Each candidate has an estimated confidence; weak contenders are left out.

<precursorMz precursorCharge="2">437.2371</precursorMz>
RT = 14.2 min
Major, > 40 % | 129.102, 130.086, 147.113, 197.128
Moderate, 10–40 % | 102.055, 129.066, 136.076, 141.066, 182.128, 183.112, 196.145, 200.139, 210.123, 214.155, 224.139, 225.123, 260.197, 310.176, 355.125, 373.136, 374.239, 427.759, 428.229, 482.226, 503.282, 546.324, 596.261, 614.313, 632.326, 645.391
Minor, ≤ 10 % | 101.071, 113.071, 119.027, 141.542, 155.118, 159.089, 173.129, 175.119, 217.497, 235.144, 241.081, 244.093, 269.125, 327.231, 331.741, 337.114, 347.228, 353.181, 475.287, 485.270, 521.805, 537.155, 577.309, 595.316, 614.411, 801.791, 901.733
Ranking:
1. QLEENIK, 99%
PTMs: none
Matched intensity: 50%
Bonds covered: 5 of 6
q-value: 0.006
From protein: Leucine-rich repeat-containing protein DDB_G0290503 isoform X1 (LOC106569441, A0ABM3CUI0)
Position in protein: 689-695
Species: Salmo salar
Order taken from the database: Q1-L2
Assignments: 147.113 = y1 +K | 260.197 = y2 +I | 374.239 = y3 +N | 503.282 = y4 +E | 632.326 = y5 +E | 129.102 = y1-H2O | 130.086 = y1-NH3 | 485.270 = y4-H2O | 614.313 = y5-H2O | 224.139 = b2-H2O | 225.123 = b2-NH3 | 353.181 = b3-H2O | 482.226 = b4-H2O | 596.261 = b5-H2O | 101.071 = a1 | 214.155 = a2 | 428.229 = p-H2O^2 | 355.125 = internal EEN-H2O | 373.136 = internal EEN | 102.055 = E immonium
Probable co-eluting peptide: QVVAQSLK/2 at m/z 436.76, with 347.228 = y3 | 475.287 = y4 | 546.324 = y5 | 645.391 = y6

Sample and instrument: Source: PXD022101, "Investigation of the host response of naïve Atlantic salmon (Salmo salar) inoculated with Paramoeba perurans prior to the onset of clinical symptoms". The sample was prepared from Salmo salar. Sample details: material: blood serum. The sample was digested using trypsin. The peptide ions were fragmented by HCD; the mass spectrometer was Q Exactive.